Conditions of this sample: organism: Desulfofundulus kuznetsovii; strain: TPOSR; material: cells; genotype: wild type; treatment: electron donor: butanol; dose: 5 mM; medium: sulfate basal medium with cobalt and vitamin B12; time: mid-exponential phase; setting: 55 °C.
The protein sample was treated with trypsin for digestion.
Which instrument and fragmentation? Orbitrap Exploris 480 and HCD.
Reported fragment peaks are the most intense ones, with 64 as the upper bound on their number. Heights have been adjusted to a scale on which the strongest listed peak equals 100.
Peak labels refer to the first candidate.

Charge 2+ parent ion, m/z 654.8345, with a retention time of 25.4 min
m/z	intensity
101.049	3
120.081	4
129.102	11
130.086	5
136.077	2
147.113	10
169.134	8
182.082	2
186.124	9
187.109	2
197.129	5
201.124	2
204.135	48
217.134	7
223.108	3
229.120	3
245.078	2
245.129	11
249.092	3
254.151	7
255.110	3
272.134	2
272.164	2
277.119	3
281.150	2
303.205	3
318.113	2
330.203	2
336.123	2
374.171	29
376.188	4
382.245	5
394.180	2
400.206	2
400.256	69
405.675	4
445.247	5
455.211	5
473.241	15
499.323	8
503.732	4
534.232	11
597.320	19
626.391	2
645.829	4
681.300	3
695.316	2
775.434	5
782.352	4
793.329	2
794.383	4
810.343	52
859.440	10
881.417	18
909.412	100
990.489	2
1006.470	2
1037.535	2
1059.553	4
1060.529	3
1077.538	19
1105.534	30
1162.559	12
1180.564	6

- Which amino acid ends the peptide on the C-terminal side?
  Residue: lysine (K).

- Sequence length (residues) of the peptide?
  11 residues in total.

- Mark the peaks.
  147.113 is y1 +K; 204.135 is y2 +G; 303.205 is y3 +V; 400.256 is y4 +P; 499.323 is y5 +V; 775.434 is y7 +FE; 1037.535 is y9 +FD; 597.320 is y10^2+ +R; 272.134 is b2 +DR; 534.232 is b4 +FD; 681.300 is b5 +F; 810.343 is b6 +E; 405.675 is b6^2+; 909.412 is b7 +V; 455.211 is b7^2+; 1006.470 is b8 +P; 503.732 is b8^2+; 1105.534 is b9 +V; 1162.559 is b10 +G; 129.102 is y1-H2O; 130.086 is y1-NH3; 186.124 is y2-H2O; 187.109 is y2-NH3; 382.245 is y4-H2O; 255.110 is b2-NH3; 782.352 is a6; 881.417 is a7; 1077.538 is a9; 645.829 is prec-H2O^2+; 169.134 is VP-CO internal; 197.129 is VP internal; 201.124 is EV-CO internal; 229.120 is EV internal; 254.151 is PVG internal; 277.119 is FE internal; 376.188 is FEV internal; 473.241 is FEVP internal; 120.081 is imm F

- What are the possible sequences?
  1. DRFDFEVPVGK 0.99

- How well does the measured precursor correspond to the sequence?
  Since the calculated m/z is 654.8328, the error works out to +2.6 ppm.